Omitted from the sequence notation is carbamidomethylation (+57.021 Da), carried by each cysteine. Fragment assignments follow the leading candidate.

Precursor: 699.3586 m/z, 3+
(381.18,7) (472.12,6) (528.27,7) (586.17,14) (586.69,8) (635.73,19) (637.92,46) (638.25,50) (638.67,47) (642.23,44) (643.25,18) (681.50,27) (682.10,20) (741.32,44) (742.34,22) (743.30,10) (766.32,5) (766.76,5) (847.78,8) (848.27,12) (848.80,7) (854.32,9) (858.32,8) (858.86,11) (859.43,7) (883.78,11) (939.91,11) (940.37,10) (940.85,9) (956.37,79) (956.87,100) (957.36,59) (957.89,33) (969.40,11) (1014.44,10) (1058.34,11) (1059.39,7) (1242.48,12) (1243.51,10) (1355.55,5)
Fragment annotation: 381.18 [y3]; 528.27 [y4]; 642.23 [y5]; 643.25 [y5 M+1]; 741.32 [y6]; 742.34 [y6 M+1]; 854.32 [y7]; 858.86 [b15²⁺]; 939.91 [b16²⁺]; 956.87 [y16²⁺]; 969.40 [y8]; 1014.44 [b9]; 1242.48 [b11]; 1243.51 [b11 M+1]; 1355.55 [b12]
Best match: AIPLTMEEELDLVNFYAK 90%
Mods: none
Chemical formula: C96H150N20O30S
Precursor mass error: -0.4 ppm
Explained intensity: 38%
Precursor neutral mass: 2095.054 Da
Residues the ladder does not order: A1-I2, P3-E9, A17-K18

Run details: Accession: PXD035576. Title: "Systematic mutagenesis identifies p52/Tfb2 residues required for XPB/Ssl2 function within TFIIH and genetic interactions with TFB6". The analysed material came from Saccharomyces cerevisiae. Experimental condition: material: Rad3-protein A immunoprecipitate (TFIIH) from whole-cell extract; medium: CSM minus leucine; extract: IgG pull-down, TEV elution, trypsin digest. Enzyme used for proteolysis: trypsin. For these measurements the instrument was Orbitrap Eclipse. Fragment masses are of low resolution, good to about 0.5 m/z.